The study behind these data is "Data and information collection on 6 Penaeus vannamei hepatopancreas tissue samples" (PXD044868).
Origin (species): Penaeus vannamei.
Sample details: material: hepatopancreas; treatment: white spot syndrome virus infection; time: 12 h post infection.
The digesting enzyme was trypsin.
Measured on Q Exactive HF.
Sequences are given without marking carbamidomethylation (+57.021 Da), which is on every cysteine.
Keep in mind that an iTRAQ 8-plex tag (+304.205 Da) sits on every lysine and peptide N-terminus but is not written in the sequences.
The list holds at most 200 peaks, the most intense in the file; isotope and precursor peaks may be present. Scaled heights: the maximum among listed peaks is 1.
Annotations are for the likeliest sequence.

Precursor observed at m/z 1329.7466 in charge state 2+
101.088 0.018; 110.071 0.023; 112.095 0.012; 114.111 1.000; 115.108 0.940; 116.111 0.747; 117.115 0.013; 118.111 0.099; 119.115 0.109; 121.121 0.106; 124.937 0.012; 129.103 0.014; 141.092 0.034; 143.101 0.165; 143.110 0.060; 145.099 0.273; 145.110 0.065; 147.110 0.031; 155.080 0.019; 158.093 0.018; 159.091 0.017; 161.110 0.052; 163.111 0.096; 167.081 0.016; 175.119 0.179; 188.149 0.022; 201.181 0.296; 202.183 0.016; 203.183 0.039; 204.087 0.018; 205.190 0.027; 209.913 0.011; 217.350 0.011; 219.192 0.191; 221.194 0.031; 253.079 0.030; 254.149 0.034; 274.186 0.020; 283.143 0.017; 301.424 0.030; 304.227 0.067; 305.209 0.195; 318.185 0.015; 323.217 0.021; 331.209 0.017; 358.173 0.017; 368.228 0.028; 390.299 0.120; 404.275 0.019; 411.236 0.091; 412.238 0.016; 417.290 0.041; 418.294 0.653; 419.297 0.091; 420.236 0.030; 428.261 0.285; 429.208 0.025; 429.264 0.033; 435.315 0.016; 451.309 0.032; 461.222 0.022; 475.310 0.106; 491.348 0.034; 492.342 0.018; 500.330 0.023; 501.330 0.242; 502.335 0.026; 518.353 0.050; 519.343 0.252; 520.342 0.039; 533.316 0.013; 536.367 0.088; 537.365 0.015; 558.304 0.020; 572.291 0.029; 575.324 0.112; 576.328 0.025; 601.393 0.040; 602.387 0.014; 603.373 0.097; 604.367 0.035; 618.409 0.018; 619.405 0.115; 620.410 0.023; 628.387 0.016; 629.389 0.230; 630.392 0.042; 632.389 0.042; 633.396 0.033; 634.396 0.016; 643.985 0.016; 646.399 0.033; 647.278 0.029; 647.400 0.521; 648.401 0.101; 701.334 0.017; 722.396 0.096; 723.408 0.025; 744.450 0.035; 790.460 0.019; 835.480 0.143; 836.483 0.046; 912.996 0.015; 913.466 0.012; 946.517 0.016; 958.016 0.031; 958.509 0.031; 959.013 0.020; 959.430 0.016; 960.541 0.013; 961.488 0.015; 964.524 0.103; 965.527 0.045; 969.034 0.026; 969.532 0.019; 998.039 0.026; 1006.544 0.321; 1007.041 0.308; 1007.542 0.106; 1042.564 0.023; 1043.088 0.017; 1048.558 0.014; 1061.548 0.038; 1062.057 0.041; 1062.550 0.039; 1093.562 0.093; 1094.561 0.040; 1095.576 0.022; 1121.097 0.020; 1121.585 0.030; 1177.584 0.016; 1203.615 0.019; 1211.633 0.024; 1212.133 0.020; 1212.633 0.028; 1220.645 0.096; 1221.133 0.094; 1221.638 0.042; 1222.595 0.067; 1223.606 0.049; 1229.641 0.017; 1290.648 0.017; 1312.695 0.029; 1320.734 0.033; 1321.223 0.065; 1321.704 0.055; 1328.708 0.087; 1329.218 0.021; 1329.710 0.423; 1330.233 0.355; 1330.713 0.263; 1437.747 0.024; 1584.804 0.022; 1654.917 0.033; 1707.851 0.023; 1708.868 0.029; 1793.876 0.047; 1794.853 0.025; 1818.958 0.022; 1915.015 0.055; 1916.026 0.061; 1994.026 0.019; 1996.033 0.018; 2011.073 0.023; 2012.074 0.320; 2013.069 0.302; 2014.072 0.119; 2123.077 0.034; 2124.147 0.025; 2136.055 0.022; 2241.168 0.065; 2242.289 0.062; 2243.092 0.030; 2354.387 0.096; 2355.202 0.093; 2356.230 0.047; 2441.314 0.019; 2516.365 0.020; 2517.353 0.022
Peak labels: {"175.12": "y1 +R", "274.19": "y2 +V", "331.21": "y3 +G", "428.26": "y4 +P", "575.32": "y5 +F", "722.40": "y6 +F", "835.48": "y7 +L", "964.52": "y8 +E", "1093.56": "y9 +E", "1222.60": "y10 +E", "1654.92": "y11 +K", "1915.02": "y13 +PY", "958.02": "y13^2+", "2012.07": "y14 +P", "1006.54": "y14^2+", "2241.17": "y16 +TQ", "1121.10": "y16^2+", "418.29": "b1 +L", "519.34": "b2 +T", "647.40": "b3 +Q", "744.45": "b4 +P", "969.03": "b11^2+", "1042.56": "b12^2+ +F", "158.09": "y1-NH3", "411.24": "y4-NH3", "558.30": "y5-NH3", "946.52": "y8-H2O", "998.04": "y14-NH3^2+", "2123.08": "y15-NH3", "1061.55": "y15-H2O^2+", "501.33": "b2-H2O", "629.39": "b3-H2O", "960.54": "b11-NH3^2+", "390.30": "a1", "491.35": "a2", "619.41": "a3", "1320.73": "p-H2O^2+", "1321.22": "p-NH3^2+", "155.08": "int PG", "254.15": "int PGV", "358.17": "int PPY", "1048.56": "int PPYKEE", "305.21": "intact tag", "114.11": "tag reporter", "115.11": "tag reporter", "116.11": "tag reporter", "117.12": "tag reporter", "118.11": "tag reporter", "119.12": "tag reporter", "121.12": "tag reporter", "412.24": "y4-NH3 M+1", "419.30": "b1 M+1", "429.26": "y4 M+1", "502.34": "b2-H2O M+1", "520.34": "b2 M+1", "576.33": "y5 M+1", "620.41": "a3 M+1", "630.39": "b3-H2O M+1", "648.40": "b3 M+1", "836.48": "y7 M+1", "958.51": "y13^2+ M+1", "959.01": "y13^2+ M+2", "965.53": "y8 M+1", "969.53": "b11^2+ M+1", "1007.04": "y14^2+ M+1", "1007.54": "y14^2+ M+2", "1062.06": "y15-H2O^2+ M+1", "1062.55": "y15-H2O^2+ M+2", "1094.56": "y9 M+1", "1223.61": "y10 M+1", "1916.03": "y13 M+1", "2013.07": "y14 M+1", "2014.07": "y14 M+2"}
What it could be:
1. LTQPPYKEEELFFPGVR (0.99)
Formula: C111[13C]14H192N28[15N]2O33; Calculated mass: 2657.4678 Da; Precursor error: +4.1 ppm; Intensity explained: 65%; Bonds covered: 15 of 16; Neutral mass: 2657.479 Da; Order not shown by the fragments: P5-Y6